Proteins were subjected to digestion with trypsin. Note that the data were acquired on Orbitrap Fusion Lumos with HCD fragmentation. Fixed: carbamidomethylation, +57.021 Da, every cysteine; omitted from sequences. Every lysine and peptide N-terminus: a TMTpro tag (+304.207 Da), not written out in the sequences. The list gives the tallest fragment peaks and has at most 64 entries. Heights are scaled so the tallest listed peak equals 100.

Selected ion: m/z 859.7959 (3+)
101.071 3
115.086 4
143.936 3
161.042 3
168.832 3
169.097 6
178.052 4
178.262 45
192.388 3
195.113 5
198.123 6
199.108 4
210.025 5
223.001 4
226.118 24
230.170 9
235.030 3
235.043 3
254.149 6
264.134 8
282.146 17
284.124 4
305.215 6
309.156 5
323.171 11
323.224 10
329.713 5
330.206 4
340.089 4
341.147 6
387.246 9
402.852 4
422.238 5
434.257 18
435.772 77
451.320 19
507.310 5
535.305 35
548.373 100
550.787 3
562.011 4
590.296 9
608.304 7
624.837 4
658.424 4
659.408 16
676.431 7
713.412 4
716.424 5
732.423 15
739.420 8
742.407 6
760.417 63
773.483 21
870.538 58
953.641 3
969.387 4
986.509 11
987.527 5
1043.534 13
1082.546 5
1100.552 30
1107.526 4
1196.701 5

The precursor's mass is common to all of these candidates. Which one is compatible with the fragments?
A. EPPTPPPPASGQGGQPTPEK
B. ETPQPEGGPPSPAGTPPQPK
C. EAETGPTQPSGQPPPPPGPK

Option B: ETPQPEGGPPSPAGTPPQPK.

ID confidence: 0.99
Fragment assignments: y2 (548.373), y5^2+ (435.772), b4 (760.417), y5 (870.538), b2 (535.305), b8 (1100.552), internal PQ (226.118), y4 (773.483), y1 (451.320), b1 (434.257), internal PPS (282.146), y3-NH3 (659.408), a4 (732.423), b7 (1043.534), b6 (986.509), internal PQP (323.171), y4^2+ (387.246), y12^2+ (739.420), internal PPS-H2O (264.134), y3 (676.431), internal PQ-CO (198.123), whole tag (305.215), internal PA (169.097), internal PEGG (341.147), b4-H2O (742.407), internal PP (195.113), a2 (507.310), y9 (1196.701), b8-H2O (1082.546), internal GGPP (309.156), internal PEG (284.124), y3-NH3^2+ (330.206), y3-H2O (658.424), internal TP (199.108), Q immonium (101.071)